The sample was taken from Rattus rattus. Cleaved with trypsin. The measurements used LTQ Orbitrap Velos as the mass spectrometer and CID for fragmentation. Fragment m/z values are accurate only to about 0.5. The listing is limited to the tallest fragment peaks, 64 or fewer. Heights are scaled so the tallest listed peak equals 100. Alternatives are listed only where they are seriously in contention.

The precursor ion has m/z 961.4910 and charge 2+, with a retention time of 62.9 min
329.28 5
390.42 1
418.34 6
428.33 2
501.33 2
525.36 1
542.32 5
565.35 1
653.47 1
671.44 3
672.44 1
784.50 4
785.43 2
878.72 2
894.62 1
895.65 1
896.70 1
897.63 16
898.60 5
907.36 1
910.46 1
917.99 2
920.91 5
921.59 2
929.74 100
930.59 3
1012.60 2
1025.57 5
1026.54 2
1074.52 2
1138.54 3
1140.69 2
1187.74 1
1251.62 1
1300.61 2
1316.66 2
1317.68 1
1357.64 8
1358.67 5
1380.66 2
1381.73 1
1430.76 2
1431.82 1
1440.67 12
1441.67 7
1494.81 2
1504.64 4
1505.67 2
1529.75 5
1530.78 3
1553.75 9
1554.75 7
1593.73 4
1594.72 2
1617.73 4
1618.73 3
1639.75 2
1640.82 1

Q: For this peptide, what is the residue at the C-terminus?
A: Arginine, symbol R.

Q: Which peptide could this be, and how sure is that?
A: (+304.21)-LM(+15.99)GC(+57.02)QDILENVPGR
Certainty: 99%

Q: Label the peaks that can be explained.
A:
m/z 329.28: y3+ +PGR
m/z 428.33: y4+ +V
m/z 542.32: y5+ +N
m/z 671.44: y6+ +E
m/z 784.50: y7+ +L
m/z 897.63: y8+ +I
m/z 1012.60: y9+ +D
m/z 1357.64: y12+ +GC(+57.02)Q
m/z 1504.64: y13+ +M(+15.99)
m/z 418.34: b1+ +(+304.21)-L
m/z 1025.57: b6+
m/z 1138.54: b7+ +I
m/z 1494.81: b10+ +LEN
m/z 1593.73: b11+ +V
m/z 672.44: y6+ 13C
m/z 785.43: y7+ 13C
m/z 898.60: y8+ 13C
m/z 1026.54: b6+ 13C
m/z 1358.67: y12+ 13C
m/z 1505.67: y13+ 13C
m/z 1594.72: b11+ 13C

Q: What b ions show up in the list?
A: b1, b6, b7, b10 and b11.

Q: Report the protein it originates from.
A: protein kinase C (Pkn2, A0ABK0LLU6, Rattus norvegicus), residues 340 to 353.